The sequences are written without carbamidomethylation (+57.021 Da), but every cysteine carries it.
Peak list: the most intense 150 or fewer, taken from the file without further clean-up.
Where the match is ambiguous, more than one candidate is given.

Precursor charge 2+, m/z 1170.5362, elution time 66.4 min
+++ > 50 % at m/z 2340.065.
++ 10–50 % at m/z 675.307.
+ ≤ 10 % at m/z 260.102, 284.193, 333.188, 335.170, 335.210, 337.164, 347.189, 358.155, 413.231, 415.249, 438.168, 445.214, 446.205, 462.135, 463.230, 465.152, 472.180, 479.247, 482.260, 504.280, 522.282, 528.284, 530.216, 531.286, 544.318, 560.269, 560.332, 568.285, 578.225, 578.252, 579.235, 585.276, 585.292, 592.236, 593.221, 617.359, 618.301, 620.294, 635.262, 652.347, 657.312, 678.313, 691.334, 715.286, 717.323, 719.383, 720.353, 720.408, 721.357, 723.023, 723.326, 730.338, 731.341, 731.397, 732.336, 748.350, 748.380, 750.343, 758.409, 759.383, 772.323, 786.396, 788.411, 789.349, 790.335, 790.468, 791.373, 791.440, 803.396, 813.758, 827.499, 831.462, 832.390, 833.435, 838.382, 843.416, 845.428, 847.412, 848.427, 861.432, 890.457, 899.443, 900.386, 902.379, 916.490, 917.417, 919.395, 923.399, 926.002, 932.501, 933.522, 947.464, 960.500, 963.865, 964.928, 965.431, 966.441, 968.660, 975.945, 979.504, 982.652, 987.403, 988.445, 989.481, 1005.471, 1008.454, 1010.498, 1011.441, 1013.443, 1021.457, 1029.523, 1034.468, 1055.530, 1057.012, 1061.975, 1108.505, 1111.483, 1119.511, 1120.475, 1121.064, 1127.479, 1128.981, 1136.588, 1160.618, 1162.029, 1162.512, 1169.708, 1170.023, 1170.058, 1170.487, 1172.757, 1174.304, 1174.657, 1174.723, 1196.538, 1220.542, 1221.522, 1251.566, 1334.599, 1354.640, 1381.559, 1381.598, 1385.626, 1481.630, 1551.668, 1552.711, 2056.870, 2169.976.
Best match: GLIEDGYLVCTMAQNPDQMGK (near certain)
Modifications: only the fixed ones
Elemental formula: C98H158N26O34S3
Calculated mass: 2339.0596 Da
Measured neutral mass: 2339.058 Da
Order not fixed by the main ion series: G1-L2, D5-G6, M19-K21
Ions assigned:
335.170: y3
463.230: y4
578.252: y5
675.307: y6
789.349: y7
917.417: y8
988.445: y9
1119.511: y10
1220.542: y11
2056.870: y18
2169.976: y19
284.193: b3
413.231: b4
585.292: b6
748.350: b7
861.432: b8
960.500: b9
446.205: y4-NH3
657.312: y6-H2O
772.323: y7-NH3
900.386: y8-NH3
730.338: b7-H2O
843.416: b8-H2O
1334.599: b12-H2O
720.353: a7
833.435: a8
932.501: a9
1162.029: prec-NH3(2+)
2340.065: prec
731.341: b7-H2O isotope

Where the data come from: Digestion enzyme: trypsin.